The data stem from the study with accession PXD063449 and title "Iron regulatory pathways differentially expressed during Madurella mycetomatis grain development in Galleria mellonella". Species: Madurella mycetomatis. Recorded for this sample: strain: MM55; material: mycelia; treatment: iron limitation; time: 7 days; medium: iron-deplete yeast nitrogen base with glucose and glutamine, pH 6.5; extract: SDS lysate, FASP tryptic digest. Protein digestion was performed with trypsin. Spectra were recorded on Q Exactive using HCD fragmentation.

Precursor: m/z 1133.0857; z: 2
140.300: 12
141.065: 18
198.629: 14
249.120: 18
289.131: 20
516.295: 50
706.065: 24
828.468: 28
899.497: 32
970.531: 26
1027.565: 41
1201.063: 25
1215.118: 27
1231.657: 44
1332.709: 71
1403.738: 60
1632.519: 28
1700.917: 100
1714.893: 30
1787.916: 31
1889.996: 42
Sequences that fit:
#1 GTAFTSPSLATGFGAALAQPIMR (prob. 0.90)
Modified residues: none
Chemical formula: C101H161N27O30S
Precursor error: -2.4 ppm
Explained intensity: 73%
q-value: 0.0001
Protein match: Proteasome subunit beta (MMYC01_206302, A0A175VX63)
Location: 182-204
Organism: Madurella mycetomatis
Precursor neutral mass: 2264.157 Da
Interpreted peaks: 1700.917 -> y17, 1332.709 -> y13, 1403.738 -> y14, 516.295 -> y4, 1231.657 -> y12, 1027.565 -> y10, 899.497 -> y8, 1787.916 -> y18, 828.468 -> y7, 970.531 -> y9, 289.131 -> y2-NH3, 249.120 -> internal FT, 141.065 -> b2-H2O